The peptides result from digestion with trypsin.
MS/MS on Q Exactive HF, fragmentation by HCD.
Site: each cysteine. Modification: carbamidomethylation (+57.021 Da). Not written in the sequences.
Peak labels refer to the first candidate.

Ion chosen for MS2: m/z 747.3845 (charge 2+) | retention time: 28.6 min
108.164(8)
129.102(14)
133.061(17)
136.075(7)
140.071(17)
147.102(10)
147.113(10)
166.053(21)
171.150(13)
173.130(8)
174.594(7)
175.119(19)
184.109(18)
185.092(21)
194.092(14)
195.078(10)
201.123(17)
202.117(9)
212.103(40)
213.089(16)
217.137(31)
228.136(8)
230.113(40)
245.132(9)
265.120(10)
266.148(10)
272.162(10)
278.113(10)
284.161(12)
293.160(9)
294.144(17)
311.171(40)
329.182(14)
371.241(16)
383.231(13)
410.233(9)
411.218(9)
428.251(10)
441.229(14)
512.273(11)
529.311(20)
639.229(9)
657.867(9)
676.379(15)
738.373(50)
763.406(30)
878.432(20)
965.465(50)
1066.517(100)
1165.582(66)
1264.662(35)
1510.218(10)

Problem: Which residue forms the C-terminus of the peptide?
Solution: Arginine, written R.

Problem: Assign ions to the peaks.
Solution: 175.12 y1 +R; 371.24 y3 +PV; 529.31 y5 +GT; 676.38 y6 +F; 763.41 y7 +S; 878.43 y8 +D; 1066.52 y10 +TS; 1165.58 y11 +V; 1264.66 y12 +V; 230.11 b2 +QT; 329.18 b3 +V; 428.25 b4 +V; 965.47 b9; 212.10 b2-H2O; 213.09 b2-NH3; 311.17 b3-H2O; 411.22 b4-NH3; 512.27 b5-NH3; 202.12 a2; 738.37 parent-H2O 2+; 173.13 TV-CO internal; 201.12 TV internal

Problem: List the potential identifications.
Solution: QTVVTSDSFGTPVR, 99%

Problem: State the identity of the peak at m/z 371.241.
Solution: Identity of m/z 371.241: y3 - the last 3 residues (PVR), charge 1+.

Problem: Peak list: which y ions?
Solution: y1, y3, y5, y6, y7, y8, y10, y11 and y12.

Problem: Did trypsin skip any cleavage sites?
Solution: There are none.